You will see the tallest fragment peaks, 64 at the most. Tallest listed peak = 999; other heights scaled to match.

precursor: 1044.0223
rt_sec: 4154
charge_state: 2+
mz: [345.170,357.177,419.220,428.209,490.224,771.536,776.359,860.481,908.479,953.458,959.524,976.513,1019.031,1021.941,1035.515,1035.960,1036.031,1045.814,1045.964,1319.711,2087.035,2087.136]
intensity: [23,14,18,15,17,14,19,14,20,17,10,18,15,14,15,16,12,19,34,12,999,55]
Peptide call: SGESKPWEQVLQEAVGTNK
Est. probability: 60%
Precursor neutral mass: 2086.030 Da
Ions assigned: 345.170 -> y3-NH3, 419.220 -> y4, 959.524 -> y9, 1035.515 -> precursor-NH3^2, 2087.035 -> precursor

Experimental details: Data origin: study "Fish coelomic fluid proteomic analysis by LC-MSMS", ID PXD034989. Protein digestion was performed with trypsin. Data were collected on timsTOF Pro.